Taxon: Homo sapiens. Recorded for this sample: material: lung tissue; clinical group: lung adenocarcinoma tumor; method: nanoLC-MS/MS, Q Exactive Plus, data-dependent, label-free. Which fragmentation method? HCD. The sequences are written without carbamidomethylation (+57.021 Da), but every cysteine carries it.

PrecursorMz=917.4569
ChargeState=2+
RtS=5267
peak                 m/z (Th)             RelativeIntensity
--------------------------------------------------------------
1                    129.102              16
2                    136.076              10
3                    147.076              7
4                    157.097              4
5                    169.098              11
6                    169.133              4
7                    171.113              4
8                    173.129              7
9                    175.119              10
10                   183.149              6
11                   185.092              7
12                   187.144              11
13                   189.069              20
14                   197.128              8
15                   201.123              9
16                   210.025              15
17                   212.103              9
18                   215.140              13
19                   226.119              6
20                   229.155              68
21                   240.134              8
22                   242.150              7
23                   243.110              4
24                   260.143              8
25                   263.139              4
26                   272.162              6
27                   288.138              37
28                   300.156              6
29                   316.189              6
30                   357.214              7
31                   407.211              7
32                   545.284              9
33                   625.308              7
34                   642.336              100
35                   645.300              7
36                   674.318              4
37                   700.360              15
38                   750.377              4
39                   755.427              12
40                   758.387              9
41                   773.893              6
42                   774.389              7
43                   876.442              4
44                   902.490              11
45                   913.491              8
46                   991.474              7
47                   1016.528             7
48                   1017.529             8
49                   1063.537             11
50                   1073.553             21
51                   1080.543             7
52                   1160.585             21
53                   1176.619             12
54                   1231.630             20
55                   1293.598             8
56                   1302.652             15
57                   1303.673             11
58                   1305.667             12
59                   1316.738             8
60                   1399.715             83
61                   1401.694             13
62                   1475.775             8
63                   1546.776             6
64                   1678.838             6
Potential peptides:
- MGVFPAASGNFLPPSWR (99%)
Elemental formula: C86H124N22O21S | Precursor mass error: -2.2 ppm | Bond coverage: 13 of 16 | Measured neutral mass: 1832.899 Da
Assignments:
internal-GV-28 129.102
internal-GV 157.097
internal-PA 169.098
y1 175.119
internal-PS 185.092
b2 189.069
internal-PAA 240.134
a3 260.143
b3 288.138
y4 545.284
y5-17 625.308
y5 642.336
y13^2 700.360
y6 755.427
y14^2 773.893
y14^2+i 774.389
y7 902.490
y8 1016.528
y8+i 1017.529
y9 1073.553
y10 1160.585
y11 1231.630
y12 1302.652
y13 1399.715
y14 1546.776